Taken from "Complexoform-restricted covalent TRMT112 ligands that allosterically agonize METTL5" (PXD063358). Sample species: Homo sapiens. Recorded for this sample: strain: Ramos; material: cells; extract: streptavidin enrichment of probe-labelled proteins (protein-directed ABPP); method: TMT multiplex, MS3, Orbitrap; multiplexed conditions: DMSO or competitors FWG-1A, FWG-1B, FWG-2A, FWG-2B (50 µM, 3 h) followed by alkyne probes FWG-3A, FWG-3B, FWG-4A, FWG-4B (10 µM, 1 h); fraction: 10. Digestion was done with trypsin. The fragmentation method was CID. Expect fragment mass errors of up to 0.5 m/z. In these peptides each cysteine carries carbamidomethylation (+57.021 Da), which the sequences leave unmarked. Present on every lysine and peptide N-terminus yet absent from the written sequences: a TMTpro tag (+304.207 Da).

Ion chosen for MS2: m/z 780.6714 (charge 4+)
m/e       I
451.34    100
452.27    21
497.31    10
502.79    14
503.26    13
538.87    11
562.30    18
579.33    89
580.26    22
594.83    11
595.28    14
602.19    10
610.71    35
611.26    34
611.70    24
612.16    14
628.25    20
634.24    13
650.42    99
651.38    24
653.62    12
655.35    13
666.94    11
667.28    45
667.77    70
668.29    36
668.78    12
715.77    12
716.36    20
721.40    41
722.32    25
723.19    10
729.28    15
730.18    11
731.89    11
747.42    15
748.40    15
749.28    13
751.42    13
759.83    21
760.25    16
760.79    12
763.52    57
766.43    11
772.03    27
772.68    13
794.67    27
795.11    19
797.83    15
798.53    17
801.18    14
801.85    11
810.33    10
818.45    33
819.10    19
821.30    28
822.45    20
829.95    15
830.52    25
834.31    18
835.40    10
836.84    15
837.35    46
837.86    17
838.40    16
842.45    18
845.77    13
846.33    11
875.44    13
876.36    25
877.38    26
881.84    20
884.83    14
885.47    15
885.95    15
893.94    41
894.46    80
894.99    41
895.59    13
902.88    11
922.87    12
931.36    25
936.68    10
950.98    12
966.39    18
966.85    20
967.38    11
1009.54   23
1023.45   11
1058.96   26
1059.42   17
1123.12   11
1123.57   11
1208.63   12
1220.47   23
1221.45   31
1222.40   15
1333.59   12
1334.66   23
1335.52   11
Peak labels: 451.34 [y1+], 579.33 [y2+], 650.42 [y3+], 721.40 [y4+], 829.95 [y15++], 894.46 [y16++], 628.25 [b2+], 729.28 [b3+], 876.36 [b4+], 1220.47 [b7+], 1333.59 [b8+], 966.39 [b15++], 562.30 [y2-NH3+], 452.27 [y1+ isotope], 580.26 [y2+ isotope], 651.38 [y3+ isotope], 722.32 [y4+ isotope]
Peptide matches: {"YCTFNDDIQGTAAVALAGLLAAQK": "confident, 99%"}
Modified residues: only the fixed ones
Molecular formula: C126[13C]14H225N31[15N]4O42S
Precursor mass error: -1.7 ppm
Bond coverage: 11 of 23
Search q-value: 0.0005
Stretches of unproven order: Y1-C2, N5-D7, G10-A15, L16-L20